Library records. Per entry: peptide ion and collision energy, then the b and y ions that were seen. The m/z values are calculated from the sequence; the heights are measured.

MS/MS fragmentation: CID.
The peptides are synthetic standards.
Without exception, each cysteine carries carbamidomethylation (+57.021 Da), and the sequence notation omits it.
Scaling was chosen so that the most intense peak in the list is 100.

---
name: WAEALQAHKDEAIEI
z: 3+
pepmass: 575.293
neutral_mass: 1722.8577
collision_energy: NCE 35
mz: [1279.607,1153.585,1150.564,1035.537,1025.526,954.489,907.442,817.430,796.889,770.383,769.396,733.878,732.367,699.346,689.335,675.826,669.357,640.307,633.838,577.296,575.786,518.272,513.267,458.203,454.225,445.266,409.219,387.166,374.229,261.145,258.124]
rel: [1,1,1,1,1,1,1,2,100,6,40,90,52,1,1,5,18,4,8,1,1,31,4,17,2,2,1,4,2,6,9]
ion: ["b_11","y_10","b_10","b_9","y_9","y_8","b_8","y_7","b_14²⁺","b_7","y_14²⁺","y_13²⁺","b_13²⁺","b_6","y_6","b_12²⁺","y_12²⁺","b_11²⁺","y_11²⁺","y_10²⁺","b_10²⁺","b_9²⁺","y_9²⁺","b_4","b_8²⁺","y_4","y_7²⁺","b_3","y_3","y_2","b_2"]

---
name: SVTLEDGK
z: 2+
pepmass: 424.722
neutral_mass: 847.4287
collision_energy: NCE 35
mz: [761.404,702.330,662.336,645.309,561.288,530.282,448.204,401.239,381.206,331.671,319.161,288.155,281.148,204.134,187.108,147.113]
rel: [1,1,100,2,7,1,5,2,1,6,1,5,1,2,28,1]
ion: ["y_7","b_7","y_6","b_6","y_5","b_5","y_4","b_4","y_7²⁺","y_6²⁺","y_3","b_3","y_5²⁺","y_2","b_2","y_1"]

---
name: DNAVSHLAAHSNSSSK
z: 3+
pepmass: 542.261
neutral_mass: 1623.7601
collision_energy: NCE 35
mz: [1016.491,1001.501,888.417,879.432,817.380,808.395,755.374,746.343,739.835,737.358,698.352,696.319,662.834,652.803,624.274,613.300,609.286,609.284,569.784,552.265,522.252,508.749,501.254,487.215,444.712,440.220,409.194,408.209,400.183,373.675,369.182,321.177,312.640,305.146,301.114,234.145,230.077]
rel: [1,2,5,3,3,2,1,5,3,2,61,1,78,1,1,100,12,12,15,1,6,6,7,1,4,1,6,1,5,7,1,1,1,1,17,1,18]
ion: ["b_10","y_10","y_9","b_9","y_8","b_8","y_15²⁺","y_7","b_15²⁺","b_7","y_14²⁺","b_14²⁺","y_13²⁺","b_13²⁺","b_6","y_12²⁺","b_12²⁺","y_6","y_11²⁺","b_11²⁺","y_5","b_10²⁺","y_10²⁺","b_5","y_9²⁺","b_9²⁺","y_8²⁺","y_4","b_4","y_7²⁺","b_7²⁺","y_3","b_6²⁺","y_6²⁺","b_3","y_2","b_2"]

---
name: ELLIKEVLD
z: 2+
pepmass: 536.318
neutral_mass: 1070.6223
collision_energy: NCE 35
mz: [942.587,938.592,829.503,825.508,726.440,716.419,603.335,597.397,475.240,469.800,469.302,415.255,413.258,358.713,356.218,346.197,302.171,299.202,247.129,243.134]
rel: [2,19,36,21,1,47,100,2,10,30,30,14,4,1,15,2,1,1,41,21]
ion: ["y_8","b_8","y_7","b_7","b_6","y_6","y_5","b_5","y_4","b_8²⁺","b_4","y_7²⁺","b_7²⁺","y_6²⁺","b_3","y_3","y_5²⁺","b_5²⁺","y_2","b_2"]

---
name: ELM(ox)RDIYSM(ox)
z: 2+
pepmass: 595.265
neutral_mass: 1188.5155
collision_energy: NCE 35
mz: [1060.480,1024.477,947.396,937.445,800.361,774.381,661.297,644.260,546.270,530.744,529.233,512.742,474.202,416.149,390.169,331.152,253.085,243.134]
rel: [1,32,10,75,9,60,5,4,4,4,6,5,1,100,1,1,95,2]
ion: ["y_8","b_8","y_7","b_7","y_6","b_6","b_5","y_5","b_4","y_8²⁺","y_4","b_8²⁺","y_7²⁺","y_3","b_3","b_5²⁺","y_2","b_2"]

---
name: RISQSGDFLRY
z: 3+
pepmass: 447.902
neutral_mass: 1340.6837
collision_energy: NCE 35
mz: [891.432,857.415,770.383,744.363,713.362,629.337,598.335,593.299,580.812,572.315,536.757,502.762,493.241,485.283,451.266,429.211,385.695,372.685,357.224,357.184,338.182,315.172,299.671,286.661,270.192,243.145,226.137,182.081,179.116]
rel: [3,5,11,27,37,9,54,1,100,39,1,33,1,30,14,27,16,45,22,22,32,10,37,13,14,5,2,24,1]
ion: ["b_8","y_7","y_6","b_7","y_5","b_6","y_4","y_10²⁺","b_10²⁺","b_5","y_9²⁺","b_9²⁺","y_8²⁺","b_4","y_3","y_7²⁺","y_6²⁺","b_7²⁺","b_3","y_5²⁺","y_2","b_6²⁺","y_4²⁺","b_5²⁺","b_2","b_4²⁺","y_3²⁺","y_1","b_3²⁺"]

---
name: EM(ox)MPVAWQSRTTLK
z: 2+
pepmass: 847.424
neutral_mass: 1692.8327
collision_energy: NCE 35
mz: [1564.797,1547.734,1434.650,1417.762,1333.603,1286.722,1232.555,1189.669,1090.600,1076.454,1019.563,989.422,861.363,833.484,782.902,774.371,709.385,705.425,675.284,667.305,643.864,618.393,604.247,595.338,545.804,510.285,505.179,462.292,417.246,408.126,361.245,277.085,260.197]
rel: [4,18,10,28,5,51,6,9,58,2,64,9,8,53,51,29,100,41,14,5,82,16,7,6,13,8,11,12,2,12,7,20,6]
ion: ["y_13","b_13","b_12","y_12","b_11","y_11","b_10","y_10","y_9","b_9","y_8","b_8","b_7","y_7","y_13²⁺","b_13²⁺","y_12²⁺","y_6","b_6","b_11²⁺","y_11²⁺","y_5","b_5","y_10²⁺","y_9²⁺","y_8²⁺","b_4","y_4","y_7²⁺","b_3","y_3","b_2","y_2"]

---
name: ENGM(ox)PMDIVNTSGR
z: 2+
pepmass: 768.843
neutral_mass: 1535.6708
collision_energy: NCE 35
mz: [1407.635,1362.566,1305.545,1293.593,1236.571,1218.513,1117.465,1089.536,1003.422,992.483,904.354,861.442,791.270,746.416,704.321,676.243,647.300,633.331,618.789,545.271,545.202,534.263,496.745,448.150,431.225,420.220,319.172,301.114,244.093,232.140]
rel: [1,2,1,4,1,2,3,100,4,2,3,22,3,30,3,3,7,28,6,8,8,31,1,6,5,8,6,1,1,1]
ion: ["y_13","b_13","b_12","y_12","y_11","b_11","b_10","y_10","b_9","y_9","b_8","y_8","b_7","y_7","y_13²⁺","b_6","y_12²⁺","y_6","y_11²⁺","y_10²⁺","b_5","y_5","y_9²⁺","b_4","y_8²⁺","y_4","y_3","b_3","b_2","y_2"]

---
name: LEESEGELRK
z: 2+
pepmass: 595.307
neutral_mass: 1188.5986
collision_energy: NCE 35
mz: [1076.522,1043.500,947.479,887.399,818.437,774.315,731.405,645.273,602.362,588.251,545.341,538.765,522.254,474.243,459.209,416.298,409.722,372.177,366.206,303.214,243.134]
rel: [6,28,90,4,88,8,34,2,65,5,11,54,12,100,5,45,14,19,3,9,46]
ion: ["y_9","b_9","y_8","b_8","y_7","b_7","y_6","b_6","y_5","b_5","y_4","y_9²⁺","b_9²⁺","y_8²⁺","b_4","y_3","y_7²⁺","b_3","y_6²⁺","y_2","b_2"]

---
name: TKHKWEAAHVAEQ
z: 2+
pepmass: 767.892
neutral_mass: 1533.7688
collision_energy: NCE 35
mz: [1388.707,1305.633,1259.664,1188.627,1168.575,1089.559,1040.480,952.500,881.463,854.400,810.426,725.358,717.368,694.857,681.383,654.321,653.320,630.336,594.817,583.283,545.283,495.304,476.754,446.225,441.235,427.704,367.209,363.182,347.156,276.119,230.150]
rel: [2,12,8,17,14,11,24,14,7,8,9,13,3,100,6,13,50,23,26,15,4,5,1,4,1,1,3,1,2,1,2]
ion: ["b_12","y_11","b_11","b_10","y_10","b_9","y_9","b_8","b_7","y_8","b_6","y_7","y_12²⁺","b_12²⁺","b_5","y_6","y_11²⁺","b_11²⁺","b_10²⁺","y_5","b_9²⁺","b_4","b_8²⁺","y_4","b_7²⁺","y_8²⁺","b_3","y_7²⁺","y_3","y_2","b_2"]

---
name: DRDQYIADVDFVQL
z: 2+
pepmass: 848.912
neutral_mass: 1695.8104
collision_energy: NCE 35
mz: [1565.723,1437.664,1425.690,1338.596,1310.663,1191.528,1182.604,1076.501,1019.541,977.432,906.457,862.405,835.420,791.399,791.368,783.365,720.393,719.336,678.284,669.802,621.324,596.267,538.754,515.221,506.297,489.220,387.162,359.229,272.135,260.160]
rel: [1,100,2,36,1,32,4,84,13,26,29,42,12,60,60,88,13,54,19,37,18,4,3,5,6,1,1,8,1,12]
ion: ["b_13","b_12","y_12","b_11","y_11","b_10","y_10","b_9","y_9","b_8","y_8","b_7","y_7","y_13²⁺","b_6","b_13²⁺","y_6","b_12²⁺","b_5","b_11²⁺","y_5","b_10²⁺","b_9²⁺","b_4","y_4","b_8²⁺","b_3","y_3","b_2","y_2"]

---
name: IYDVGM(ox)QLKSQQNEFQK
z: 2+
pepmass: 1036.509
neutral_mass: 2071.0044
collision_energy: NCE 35
mz: [1925.906,1797.848,1795.864,1680.837,1650.779,1581.769,1524.748,1521.737,1407.694,1377.712,1279.635,1249.654,1151.577,1136.569,1064.544,1008.474,979.967,963.457,936.450,921.442,899.427,898.436,840.922,825.893,823.365,793.384,791.388,762.877,761.372,695.307,689.360,665.325,640.321,625.330,576.292,551.282,548.271,491.250,422.240,392.182]
rel: [2,8,2,1,14,13,4,8,9,10,9,24,7,47,7,85,7,9,21,13,5,34,100,6,10,12,16,4,2,3,2,12,1,1,1,7,2,2,11,6]
ion: ["b_16","b_15","y_15","y_14","b_14","y_13","y_12","b_13","b_12","y_11","b_11","y_10","b_10","y_9","b_9","y_8","y_16²⁺","b_16²⁺","b_8","y_7","b_15²⁺","y_15²⁺","y_14²⁺","b_14²⁺","b_7","y_6","y_13²⁺","y_12²⁺","b_13²⁺","b_6","y_11²⁺","y_5","b_11²⁺","y_10²⁺","b_10²⁺","y_4","b_5","b_4","y_3","b_3"]